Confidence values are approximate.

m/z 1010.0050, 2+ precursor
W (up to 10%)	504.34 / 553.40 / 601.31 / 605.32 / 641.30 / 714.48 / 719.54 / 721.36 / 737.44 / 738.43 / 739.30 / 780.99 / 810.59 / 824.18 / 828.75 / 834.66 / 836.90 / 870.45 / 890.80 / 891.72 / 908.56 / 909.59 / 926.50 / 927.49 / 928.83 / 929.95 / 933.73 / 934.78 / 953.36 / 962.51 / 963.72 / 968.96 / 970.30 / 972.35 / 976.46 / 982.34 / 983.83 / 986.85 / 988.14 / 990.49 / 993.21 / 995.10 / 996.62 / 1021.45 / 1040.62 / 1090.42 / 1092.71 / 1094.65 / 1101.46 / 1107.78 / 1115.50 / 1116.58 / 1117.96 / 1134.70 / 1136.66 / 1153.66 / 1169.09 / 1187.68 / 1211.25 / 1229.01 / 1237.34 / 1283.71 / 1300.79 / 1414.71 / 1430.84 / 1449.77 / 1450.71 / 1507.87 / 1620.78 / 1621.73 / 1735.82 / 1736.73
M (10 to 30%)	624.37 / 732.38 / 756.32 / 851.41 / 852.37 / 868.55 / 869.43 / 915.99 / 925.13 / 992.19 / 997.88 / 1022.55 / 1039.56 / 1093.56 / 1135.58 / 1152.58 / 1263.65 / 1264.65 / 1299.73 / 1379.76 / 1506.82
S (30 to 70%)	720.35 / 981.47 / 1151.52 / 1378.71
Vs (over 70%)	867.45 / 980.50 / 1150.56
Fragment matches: 504.34 [y4]; 605.32 [y5]; 720.35 [y6]; 867.45 [y7]; 980.50 [y8]; 1093.56 [y9]; 1150.56 [y10]; 1263.65 [y11]; 1378.71 [y12]; 1449.77 [y13]; 1506.82 [y14]; 1620.78 [y15]; 1735.82 [y16]; 925.13 [y17++]; 641.30 [b7]; 756.32 [b8]; 926.50 [b10]; 1039.56 [b11]; 1299.73 [b13]; 1414.71 [b14]; 962.51 [y8-H2O]; 915.99 [y17-H2O++]; 553.40 [b6-NH3]; 624.37 [b7-NH3]; 738.43 [b8-H2O]; 739.30 [b8-NH3]; 851.41 [b9-H2O]; 852.37 [b9-NH3]; 908.56 [b10-H2O]; 1021.45 [b11-H2O]; 1022.55 [b11-NH3]; 1134.70 [b12-H2O]; 1135.58 [b12-NH3]; 721.36 [y6 13C]; 927.49 [b10 13C]; 981.47 [y8 13C]; 1040.62 [b11 13C]; 1094.65 [y9 13C]; 1136.66 [b12-NH3 13C]; 1151.52 [y10 13C]; 1264.65 [y11 13C]; 1300.79 [b13 13C]; 1379.76 [y12 13C]; 1450.71 [y13 13C]; 1507.87 [y14 13C]; 1621.73 [y15 13C]; 1736.73 [y16 13C]
Leading candidate: AVLDNGADLGIIFDTDVDR
Probability: 0.99
Not ruled out: none found
Chemical formula: C87H139N23O32; Monoisotopic mass: 2017.9956 Da; Precursor error: -0.1 ppm; Source protein: phosphoglucomutase (alpha-D-glucose-1,6-bisphosphate-dependent) (KP509_39G013100, A0A8T2PY76); Protein positions: 347-365; Protein's organism: Ceratopteris richardii; Precursor neutral mass: 2017.995 Da; Order taken from the database: A1-V2, D16-R19

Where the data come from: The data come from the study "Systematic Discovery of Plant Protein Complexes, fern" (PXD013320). organism=Ceratopteris richardii. Sample details: run type: fraction series; material: frond extract; extract: native extract, size exclusion chromatography. Proteins were proteolysed with trypsin. Which instrument? Orbitrap Fusion. Expect fragment mass errors of up to 0.5 m/z.